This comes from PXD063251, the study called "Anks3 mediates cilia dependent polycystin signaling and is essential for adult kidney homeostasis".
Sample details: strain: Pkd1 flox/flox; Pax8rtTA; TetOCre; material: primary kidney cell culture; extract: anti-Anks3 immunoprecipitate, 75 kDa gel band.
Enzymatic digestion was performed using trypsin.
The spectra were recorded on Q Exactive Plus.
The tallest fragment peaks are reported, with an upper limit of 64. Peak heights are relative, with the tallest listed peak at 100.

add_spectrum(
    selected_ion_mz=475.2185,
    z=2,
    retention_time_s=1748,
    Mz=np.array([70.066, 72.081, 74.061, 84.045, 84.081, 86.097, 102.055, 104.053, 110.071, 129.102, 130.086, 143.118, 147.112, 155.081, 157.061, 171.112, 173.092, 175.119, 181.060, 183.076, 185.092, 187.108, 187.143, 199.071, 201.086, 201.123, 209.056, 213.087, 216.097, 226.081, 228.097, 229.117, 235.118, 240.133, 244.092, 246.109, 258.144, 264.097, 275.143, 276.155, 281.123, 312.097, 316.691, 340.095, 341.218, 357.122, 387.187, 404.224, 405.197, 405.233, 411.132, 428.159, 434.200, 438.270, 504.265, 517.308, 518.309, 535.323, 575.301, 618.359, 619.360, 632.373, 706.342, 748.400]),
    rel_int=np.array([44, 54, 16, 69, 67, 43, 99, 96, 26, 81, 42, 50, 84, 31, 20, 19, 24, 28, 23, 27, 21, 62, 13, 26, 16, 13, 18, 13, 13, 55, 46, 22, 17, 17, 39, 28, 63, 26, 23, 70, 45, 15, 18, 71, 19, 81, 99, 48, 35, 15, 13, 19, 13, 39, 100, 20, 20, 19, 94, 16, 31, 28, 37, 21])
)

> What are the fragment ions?
y1 +K 147.112, y2 +E 276.155, y3 +E 405.197, y4 +V 504.265, y5 +A 575.301, y6 +M 706.342, b2 +EN 244.092, y1-H2O 129.102, y1-NH3 130.086, y2-H2O 258.144, y3-H2O 387.187, b2-H2O 226.081, b3-H2O 357.122, b4-H2O 428.159, a1 102.055, a2 216.097, int. AV-CO 143.118, int. AV 171.112, int. VE-CO 201.123, int. VE 229.117, immonium V 72.081, immonium E-H2O 84.045, immonium K-NH3 84.081, immonium M 104.053

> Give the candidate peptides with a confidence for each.
ENMAVEEK
Chance of being right: 99%

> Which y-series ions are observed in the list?
y1, y2, y3, y4, y5 and y6.

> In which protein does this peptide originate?
Coiled-coil domain-containing protein 9 (Ccdc9, Q8VC31), residues 64 to 71.

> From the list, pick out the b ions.
b2.

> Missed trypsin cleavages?
Zero.